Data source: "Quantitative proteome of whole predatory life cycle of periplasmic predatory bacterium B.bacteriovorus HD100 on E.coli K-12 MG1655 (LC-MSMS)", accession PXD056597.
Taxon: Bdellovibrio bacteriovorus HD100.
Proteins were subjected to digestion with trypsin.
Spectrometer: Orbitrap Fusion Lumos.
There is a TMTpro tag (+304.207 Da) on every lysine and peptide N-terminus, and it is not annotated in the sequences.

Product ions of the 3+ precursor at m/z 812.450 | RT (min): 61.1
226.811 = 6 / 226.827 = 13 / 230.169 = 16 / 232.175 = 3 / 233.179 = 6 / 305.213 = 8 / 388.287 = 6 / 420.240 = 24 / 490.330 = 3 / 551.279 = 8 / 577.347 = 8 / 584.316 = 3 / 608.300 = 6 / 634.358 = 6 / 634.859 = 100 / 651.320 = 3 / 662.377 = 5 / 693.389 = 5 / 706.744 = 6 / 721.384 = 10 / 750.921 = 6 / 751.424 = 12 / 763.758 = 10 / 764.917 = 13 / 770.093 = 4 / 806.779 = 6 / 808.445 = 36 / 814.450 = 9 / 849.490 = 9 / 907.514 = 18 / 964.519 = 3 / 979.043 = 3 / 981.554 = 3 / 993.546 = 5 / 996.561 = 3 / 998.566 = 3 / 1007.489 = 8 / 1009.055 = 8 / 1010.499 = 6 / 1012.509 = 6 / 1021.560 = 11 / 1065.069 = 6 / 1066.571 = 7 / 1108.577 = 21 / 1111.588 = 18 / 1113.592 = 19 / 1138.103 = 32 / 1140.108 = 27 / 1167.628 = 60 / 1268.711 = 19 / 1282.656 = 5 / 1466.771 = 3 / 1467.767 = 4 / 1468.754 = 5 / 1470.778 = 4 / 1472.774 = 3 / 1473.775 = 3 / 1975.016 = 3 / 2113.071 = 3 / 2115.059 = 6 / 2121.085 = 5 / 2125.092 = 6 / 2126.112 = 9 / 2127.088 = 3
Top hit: DMGLKDPYVGKGDQ
Est. probability: 99%
Modified residues: only the fixed ones
Theoretical neutral mass: 2434.3348 Da
Backbone bonds with an ion: 9 of 13
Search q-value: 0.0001
Protein match: Multifunctional fusion protein (rsfS, Q6MGS6)
Location: 329-342
Neutral mass: 2434.328 Da
Matched peaks: 305.213 whole tag, 420.240 b1, 490.330 int. GK, 551.279 b2, 577.347 b5^2+, 584.316 y8^2+, 608.300 b3, 634.859 b6^2+, 662.377 int. GKGD, 693.389 a4, 721.384 b4, 751.424 y4, 764.917 b8^2+, 806.779 precursor-NH3^3+, 808.445 y5, 814.450 b9^2+, 907.514 y6, 1167.628 y8, 1268.711 b6, 1282.656 y9